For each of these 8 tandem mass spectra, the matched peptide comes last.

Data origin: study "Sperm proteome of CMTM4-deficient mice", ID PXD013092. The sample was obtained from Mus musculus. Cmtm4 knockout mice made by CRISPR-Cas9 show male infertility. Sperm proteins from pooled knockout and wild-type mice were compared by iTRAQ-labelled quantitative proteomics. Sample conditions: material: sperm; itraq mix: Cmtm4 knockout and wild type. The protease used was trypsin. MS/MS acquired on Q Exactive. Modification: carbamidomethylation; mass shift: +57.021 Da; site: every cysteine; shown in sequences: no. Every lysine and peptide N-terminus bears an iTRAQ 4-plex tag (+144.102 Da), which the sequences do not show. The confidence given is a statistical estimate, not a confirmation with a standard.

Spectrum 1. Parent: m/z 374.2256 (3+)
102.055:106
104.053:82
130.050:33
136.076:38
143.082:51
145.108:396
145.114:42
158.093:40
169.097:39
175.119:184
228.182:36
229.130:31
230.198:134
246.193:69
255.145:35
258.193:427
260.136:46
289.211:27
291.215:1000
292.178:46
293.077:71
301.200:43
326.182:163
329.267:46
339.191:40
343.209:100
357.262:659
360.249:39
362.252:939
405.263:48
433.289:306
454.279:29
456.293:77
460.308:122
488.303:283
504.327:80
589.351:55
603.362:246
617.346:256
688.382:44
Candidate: IVMEAAAK
Confidence: 99%
Alternatives: none close
Calculated monoisotopic mass: 1119.6566 Da; Neutral mass: 1119.655 Da; Stretches of unproven order: none
Peaks accounted for:
* 291.22 = y1
* 362.25 = y2
* 433.29 = y3
* 504.33 = y4
* 258.19 = b1
* 357.26 = b2
* 488.30 = b3
* 617.35 = b4
* 688.38 = b5
* 230.20 = a1
* 329.27 = a2
* 460.31 = a3
* 589.35 = a4
* 143.08 = internal AA
* 102.06 = E immonium
* 104.05 = M immonium
* 145.11 = whole tag

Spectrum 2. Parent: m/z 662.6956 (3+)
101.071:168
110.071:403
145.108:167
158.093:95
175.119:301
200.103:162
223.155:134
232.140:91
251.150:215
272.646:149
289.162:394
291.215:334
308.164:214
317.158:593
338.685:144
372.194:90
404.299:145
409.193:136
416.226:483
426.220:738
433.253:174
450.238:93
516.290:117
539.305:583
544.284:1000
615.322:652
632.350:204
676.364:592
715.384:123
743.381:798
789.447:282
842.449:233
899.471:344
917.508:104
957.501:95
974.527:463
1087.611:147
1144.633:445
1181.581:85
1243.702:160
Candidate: GDVQAQVGLGQLHLHGGR
Confidence: 99%
Alternatives: none close
Calculated monoisotopic mass: 1985.0677 Da; Protein: Protein sel-1 homolog 1 (Sel1l, Q9Z2G6); Protein's organism: Mus musculus; Neutral mass: 1985.065 Da; Stretches of unproven order: G1-D2
Peaks accounted for:
* 175.12 = y1
* 232.14 = y2
* 289.16 = y3
* 426.22 = y4
* 539.31 = y5
* 676.36 = y6
* 338.69 = y6++
* 789.45 = y7
* 917.51 = y8
* 974.53 = y9
* 1087.61 = y10
* 1144.63 = y11
* 1243.70 = y12
* 317.16 = b2
* 416.23 = b3
* 544.28 = b4
* 615.32 = b5
* 743.38 = b6
* 842.45 = b7
* 899.47 = b8
* 158.09 = y1-NH3
* 409.19 = y4-NH3
* 957.50 = y9-NH3
* 715.38 = b13-H2O++
* 516.29 = a4
* 200.10 = internal QA
* 223.16 = internal LH-CO
* 251.15 = internal LH
* 101.07 = Q immonium
* 110.07 = H immonium
* 145.11 = whole tag

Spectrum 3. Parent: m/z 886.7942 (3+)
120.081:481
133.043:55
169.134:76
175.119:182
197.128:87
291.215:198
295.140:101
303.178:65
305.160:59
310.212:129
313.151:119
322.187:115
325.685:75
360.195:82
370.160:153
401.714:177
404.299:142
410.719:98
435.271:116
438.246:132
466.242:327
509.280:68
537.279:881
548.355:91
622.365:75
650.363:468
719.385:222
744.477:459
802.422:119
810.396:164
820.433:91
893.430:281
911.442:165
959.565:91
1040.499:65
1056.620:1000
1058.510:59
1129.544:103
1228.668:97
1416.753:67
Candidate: SAYALCTFALSTGDPSQPVLLFR
Confidence: 99%
Alternatives: none close
Calculated monoisotopic mass: 2657.3645 Da; Protein: Inosine triphosphate pyrophosphatase (Itpa, Q9D892); Protein's organism: Mus musculus; Neutral mass: 2657.361 Da; Stretches of unproven order: S1-A2, S11-T12, G13-D14, S16-Q17, P18-V19
Peaks accounted for:
* 175.12 = y1
* 322.19 = y2
* 435.27 = y3
* 548.36 = y4
* 744.48 = y6
* 959.57 = y8
* 1056.62 = y9
* 1228.67 = y11
* 1416.75 = y13
* 303.18 = b2
* 466.24 = b3
* 537.28 = b4
* 650.36 = b5
* 810.40 = b6
* 911.44 = b7
* 1058.51 = b8
* 1129.54 = b9
* 305.16 = y2-NH3
* 893.43 = b7-H2O
* 1040.50 = b8-H2O
* 438.25 = a3
* 509.28 = a4
* 622.37 = a5
* 169.13 = internal PV-CO
* 197.13 = internal PV
* 295.14 = internal PSQ-H2O
* 310.21 = internal PVL
* 313.15 = internal PSQ
* 120.08 = F immonium
* 133.04 = C(cam) immonium

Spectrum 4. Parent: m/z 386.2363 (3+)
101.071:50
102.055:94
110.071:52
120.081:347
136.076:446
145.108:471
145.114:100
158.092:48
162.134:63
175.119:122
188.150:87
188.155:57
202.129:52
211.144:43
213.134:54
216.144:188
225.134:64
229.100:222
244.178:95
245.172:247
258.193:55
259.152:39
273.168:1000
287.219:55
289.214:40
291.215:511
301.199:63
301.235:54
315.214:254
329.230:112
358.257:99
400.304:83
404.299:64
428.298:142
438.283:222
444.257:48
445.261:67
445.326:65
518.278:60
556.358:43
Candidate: VALQYFK
Confidence: 99%
Alternatives: none close
Calculated monoisotopic mass: 1155.6896 Da; Protein: Beta-1,4 N-acetylgalactosaminyltransferase 2 (B4galnt2, Q09199); Protein's organism: Mus musculus; Neutral mass: 1155.687 Da; Stretches of unproven order: none
Peaks accounted for:
* 291.22 = y1
* 438.28 = y2
* 244.18 = b1
* 315.21 = b2
* 428.30 = b3
* 556.36 = b4
* 287.22 = a2
* 400.30 = a3
* 101.07 = Q immonium
* 120.08 = F immonium
* 136.08 = Y immonium
* 145.11 = whole tag

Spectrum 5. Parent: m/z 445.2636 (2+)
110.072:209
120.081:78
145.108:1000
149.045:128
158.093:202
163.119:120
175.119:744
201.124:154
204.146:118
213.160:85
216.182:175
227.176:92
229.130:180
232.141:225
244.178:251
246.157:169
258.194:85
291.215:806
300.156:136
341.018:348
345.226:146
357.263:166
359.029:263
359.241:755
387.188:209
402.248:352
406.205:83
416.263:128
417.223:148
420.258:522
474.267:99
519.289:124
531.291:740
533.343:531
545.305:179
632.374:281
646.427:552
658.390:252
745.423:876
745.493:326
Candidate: SLADIAR
Confidence: 99%
Alternatives: none close
Calculated monoisotopic mass: 888.5151 Da; Protein: Proteasome subunit alpha type-3 (Psma3, O70435); Protein's organism: Mus musculus; Neutral mass: 888.513 Da; Stretches of unproven order: none
Peaks accounted for:
* 175.12 = y1
* 246.16 = y2
* 359.24 = y3
* 474.27 = y4
* 545.31 = y5
* 658.39 = y6
* 232.14 = b1
* 345.23 = b2
* 416.26 = b3
* 531.29 = b4
* 158.09 = y1-NH3
* 229.13 = y2-NH3
* 204.15 = a1
* 300.16 = internal LAD
* 145.11 = whole tag

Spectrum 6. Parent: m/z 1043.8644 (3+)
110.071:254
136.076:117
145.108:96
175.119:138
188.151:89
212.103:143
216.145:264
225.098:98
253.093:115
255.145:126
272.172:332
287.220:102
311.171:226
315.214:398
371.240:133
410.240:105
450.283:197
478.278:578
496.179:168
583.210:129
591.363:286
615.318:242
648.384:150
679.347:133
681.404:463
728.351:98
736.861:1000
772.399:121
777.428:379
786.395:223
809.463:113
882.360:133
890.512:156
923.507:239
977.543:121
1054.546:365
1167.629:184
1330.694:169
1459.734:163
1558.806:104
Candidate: AVYLGELSHDQDVVEYIMNQPNVVPR
Confidence: 99%
Alternatives: none close
Calculated monoisotopic mass: 3128.5723 Da; Protein: UDP-glucose:glycoprotein glucosyltransferase 1 (Uggt1, Q6P5E4); Protein's organism: Mus musculus; Neutral mass: 3128.571 Da; Stretches of unproven order: H9-D10, P21-V23
Peaks accounted for:
* 175.12 = y1
* 272.17 = y2
* 371.24 = y3
* 681.40 = y6
* 809.46 = y7
* 923.51 = y8
* 1054.55 = y9
* 1167.63 = y10
* 1330.69 = y11
* 1459.73 = y12
* 1558.81 = y13
* 216.15 = b1
* 315.21 = b2
* 478.28 = b3
* 591.36 = b4
* 648.38 = b5
* 777.43 = b6
* 890.51 = b7
* 977.54 = b8
* 615.32 = b10++
* 679.35 = b11++
* 736.86 = b12++
* 786.40 = b13++
* 255.15 = y2-NH3
* 728.35 = b12-NH3++
* 188.15 = a1
* 287.22 = a2
* 450.28 = a3
* 212.10 = internal PN
* 225.10 = internal SH
* 253.09 = internal HD
* 311.17 = internal PNV
* 410.24 = internal PNVV
* 496.18 = internal HDQD
* 110.07 = H immonium
* 136.08 = Y immonium
* 145.11 = whole tag

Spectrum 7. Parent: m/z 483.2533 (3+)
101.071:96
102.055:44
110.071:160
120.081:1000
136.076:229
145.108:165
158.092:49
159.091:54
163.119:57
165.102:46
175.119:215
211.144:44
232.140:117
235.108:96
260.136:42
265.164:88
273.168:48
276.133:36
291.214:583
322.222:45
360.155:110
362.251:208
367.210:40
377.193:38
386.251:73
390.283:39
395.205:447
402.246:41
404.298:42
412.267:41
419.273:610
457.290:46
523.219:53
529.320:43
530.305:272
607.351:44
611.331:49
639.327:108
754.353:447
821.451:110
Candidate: SYPFDFQGAK
Confidence: 99%
Alternatives: none close
Calculated monoisotopic mass: 1446.7387 Da; Protein: Ectonucleoside triphosphate diphosphohydrolase 1 (Entpd1, P55772); Protein's organism: Mus musculus; Neutral mass: 1446.738 Da; Stretches of unproven order: P3-F4, F6-Q7
Peaks accounted for:
* 291.21 = y1
* 362.25 = y2
* 419.27 = y3
* 232.14 = b1
* 395.21 = b2
* 639.33 = b4
* 754.35 = b5
* 402.25 = y3-NH3
* 529.32 = y4-H2O
* 530.31 = y4-NH3
* 377.19 = b2-H2O
* 367.21 = a2
* 611.33 = a4
* 276.13 = internal FQ
* 360.16 = internal PFD
* 523.22 = internal YPFD
* 101.07 = Q immonium
* 120.08 = F immonium
* 136.08 = Y immonium
* 145.11 = whole tag

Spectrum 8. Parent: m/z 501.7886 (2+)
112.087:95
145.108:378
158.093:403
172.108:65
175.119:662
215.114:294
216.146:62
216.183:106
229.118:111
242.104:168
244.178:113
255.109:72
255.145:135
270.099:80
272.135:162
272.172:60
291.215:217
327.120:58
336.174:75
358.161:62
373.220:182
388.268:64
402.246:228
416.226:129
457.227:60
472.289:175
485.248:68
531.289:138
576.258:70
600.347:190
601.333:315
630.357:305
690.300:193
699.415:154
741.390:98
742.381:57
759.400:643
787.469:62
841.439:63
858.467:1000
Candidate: VEVEINR
Confidence: 99%
Alternatives: none close
Calculated monoisotopic mass: 1001.5627 Da; Protein: SEC23-interacting protein (Sec23ip, Q6NZC7); Protein's organism: Mus musculus; Neutral mass: 1001.563 Da; Stretches of unproven order: I5-N6
Peaks accounted for:
* 175.12 = y1
* 402.25 = y3
* 531.29 = y4
* 630.36 = y5
* 759.40 = y6
* 244.18 = b1
* 373.22 = b2
* 472.29 = b3
* 601.33 = b4
* 158.09 = y1-NH3
* 272.14 = y2-NH3
* 741.39 = y6-H2O
* 216.18 = a1
* 229.12 = internal EV
* 358.16 = internal EVE
* 112.09 = R-NH3 immonium
* 145.11 = whole tag